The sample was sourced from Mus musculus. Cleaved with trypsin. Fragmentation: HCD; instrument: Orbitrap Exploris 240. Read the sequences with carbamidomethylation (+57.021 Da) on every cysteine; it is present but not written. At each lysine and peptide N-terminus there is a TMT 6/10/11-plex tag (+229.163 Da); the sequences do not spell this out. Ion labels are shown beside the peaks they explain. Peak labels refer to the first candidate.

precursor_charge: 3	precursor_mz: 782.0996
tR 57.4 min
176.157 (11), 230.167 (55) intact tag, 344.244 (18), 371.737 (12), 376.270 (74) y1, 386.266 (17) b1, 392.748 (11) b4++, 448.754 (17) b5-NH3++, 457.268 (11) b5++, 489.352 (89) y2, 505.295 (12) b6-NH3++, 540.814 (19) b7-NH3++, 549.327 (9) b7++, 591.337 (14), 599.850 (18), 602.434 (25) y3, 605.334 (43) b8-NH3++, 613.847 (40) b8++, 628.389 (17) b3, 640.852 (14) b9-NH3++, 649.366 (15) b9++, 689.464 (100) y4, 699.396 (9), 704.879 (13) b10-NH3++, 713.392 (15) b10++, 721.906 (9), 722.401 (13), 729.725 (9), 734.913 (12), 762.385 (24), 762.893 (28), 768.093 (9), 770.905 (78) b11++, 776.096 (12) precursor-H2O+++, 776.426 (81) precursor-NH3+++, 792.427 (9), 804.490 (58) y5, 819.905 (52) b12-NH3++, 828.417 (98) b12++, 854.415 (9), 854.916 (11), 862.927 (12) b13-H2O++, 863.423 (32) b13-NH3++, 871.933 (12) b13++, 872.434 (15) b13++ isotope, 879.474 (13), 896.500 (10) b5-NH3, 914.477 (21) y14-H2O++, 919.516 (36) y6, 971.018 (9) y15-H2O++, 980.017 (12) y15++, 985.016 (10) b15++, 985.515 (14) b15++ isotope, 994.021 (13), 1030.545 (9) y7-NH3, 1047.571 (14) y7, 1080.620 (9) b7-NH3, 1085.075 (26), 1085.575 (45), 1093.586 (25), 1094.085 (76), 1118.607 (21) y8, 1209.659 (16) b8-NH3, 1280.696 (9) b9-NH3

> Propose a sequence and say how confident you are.
RIERELAEAQDDSILK, probability 0.99

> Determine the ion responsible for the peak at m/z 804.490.
The peak at m/z 804.490 is assigned to y5, which represents the last 5 residues (DSILK), charge 1+.

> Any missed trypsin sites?
Missed after R1 and R4; count 2.